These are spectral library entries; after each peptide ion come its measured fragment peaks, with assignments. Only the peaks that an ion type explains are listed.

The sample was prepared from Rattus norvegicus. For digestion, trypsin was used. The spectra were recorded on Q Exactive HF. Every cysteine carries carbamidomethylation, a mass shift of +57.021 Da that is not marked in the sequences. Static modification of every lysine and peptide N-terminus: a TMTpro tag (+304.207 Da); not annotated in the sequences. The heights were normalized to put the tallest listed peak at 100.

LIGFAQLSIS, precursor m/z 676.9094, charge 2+
[
120.08, 38 (immonium F)
177.10, 2 (internal GF-CO)
200.10, 12 (internal AQ)
201.12, 8 (y2-H2O+)
205.10, 1 (internal GF)
214.15, 1 (internal QL-CO)
219.11, 2 (internal FA)
219.13, 5 (y2+)
242.15, 2 (internal QL)
276.13, 1 (internal GFA)
305.21, 2 (cleaved tag)
311.17, 9 (internal QLS-H2O)
329.18, 1 (internal QLS)
347.17, 1 (internal FAQ)
390.30, 4 (a1+)
418.30, 18 (b1+)
503.39, 1 (a2+)
531.38, 20 (b2+)
588.40, 57 (b3+)
707.48, 16 (a4+)
735.47, 100 (b4+)
778.51, 4 (a5+)
806.51, 73 (b5+)
906.57, 6 (a6+)
934.57, 43 (b6+)
1047.65, 6 (b7+)
1116.67, 18 (b8-H2O+)
1134.68, 2 (b8+)
]
Conf.: 99%

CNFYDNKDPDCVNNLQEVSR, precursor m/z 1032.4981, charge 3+
[
175.12, 6 (y1+)
262.15, 4 (y2+)
305.21, 4 (cleaved tag)
361.22, 5 (y3+)
465.24, 4 (b1+)
490.26, 4 (y4+)
579.29, 4 (b2+)
618.32, 5 (y5+)
662.38, 4 (internal DNK)
698.36, 3 (a3+)
726.36, 6 (b3+)
731.40, 4 (y6+)
845.45, 5 (y7+)
889.42, 5 (b4+)
959.49, 9 (y8+)
1004.45, 21 (b5+)
1058.56, 4 (y9+)
1118.49, 3 (b6+)
1201.57, 4 (y10-NH3+)
1218.59, 29 (y10+)
1315.61, 2 (y11-H2O+)
1316.12, 2 (y19++)
1333.61, 3 (y11+)
1413.64, 8 (y12-NH3+)
1430.67, 100 (y12+)
1522.80, 3 (a7+)
1545.70, 8 (y13+)
1550.79, 7 (b7+)
1648.79, 4 (b8-NH3+)
1665.82, 57 (b8+)
2074.01, 3 (y15-H2O+)
2904.32, 5 (b19-NH3+)
]
Conf.: 99%

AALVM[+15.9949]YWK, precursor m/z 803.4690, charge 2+
[
136.08, 16 (immonium Y)
159.09, 7 (immonium W)
305.21, 53 (cleaved tag)
348.26, 20 (a1+)
376.25, 61 (b1+)
447.29, 37 (b2+)
451.32, 100 (y1+)
532.38, 10 (a3+)
560.37, 51 (b3+)
631.45, 21 (a4+)
637.40, 35 (y2+)
659.44, 50 (b4+)
742.48, 29 (b5-CH4SO+)
800.46, 28 (y3+)
806.48, 14 (b5+)
883.50, 43 (y4-CH4SO+)
905.54, 18 (b6-CH4SO+)
947.50, 9 (y4+)
969.54, 11 (b6+)
982.57, 19 (y5-CH4SO+)
1046.57, 6 (y5+)
1091.62, 9 (b7-CH4SO+)
1095.65, 9 (y6-CH4SO+)
1166.69, 12 (y7-CH4SO+)
]
Conf.: 99%

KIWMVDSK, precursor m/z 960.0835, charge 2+
[
305.21, 27 (cleaved tag)
451.32, 57 (y1+)
538.35, 78 (y2+)
653.38, 31 (y3+)
709.52, 14 (a1+)
737.52, 93 (b1+)
752.45, 24 (y4+)
822.61, 10 (a2+)
850.60, 61 (b2+)
883.49, 28 (y5+)
1008.68, 14 (a3+)
1069.57, 52 (y6+)
1167.72, 45 (b4+)
1182.65, 40 (y7+)
1266.79, 44 (b5+)
1381.82, 100 (b6+)
1468.85, 11 (b7+)
]
Conf.: 99%

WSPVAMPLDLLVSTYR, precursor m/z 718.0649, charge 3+
[
136.08, 3 (immonium Y)
159.09, 4 (immonium W)
169.13, 3 (internal PV-CO)
175.12, 7 (y1+)
183.15, 16 (internal PL-CO)
197.13, 2 (internal PV)
211.14, 6 (internal PL)
229.12, 2 (internal LD)
268.17, 2 (internal PVA)
305.21, 3 (cleaved tag)
321.16, 3 (y2-NH3+)
326.17, 35 (internal PLD)
342.20, 3 (internal LDL)
439.23, 4 (y3+)
439.26, 11 (internal PLDL)
457.21, 3 (internal MPLD)
463.30, 4 (a1+)
491.29, 16 (b1+)
509.23, 2 (y4-NH3+)
526.26, 17 (y4+)
550.33, 3 (a2+)
552.34, 5 (internal PLDLL)
560.31, 23 (b2-H2O+)
578.33, 64 (b2+)
625.33, 29 (y5+)
647.38, 12 (a3+)
651.40, 3 (internal PLDLLV)
657.37, 10 (b3-H2O+)
675.38, 16 (b3+)
738.41, 27 (y6+)
746.45, 7 (a4+)
774.45, 51 (b4+)
817.49, 9 (a5+)
845.48, 85 (b5+)
851.50, 32 (y7+)
948.53, 6 (a6+)
966.52, 44 (y8+)
976.52, 34 (b6+)
1079.61, 22 (y9+)
1158.65, 6 (y10-H2O+)
1176.66, 100 (y10+)
1301.69, 2 (b9+)
1307.70, 7 (y11+)
1378.74, 8 (y12+)
]
Conf.: 99%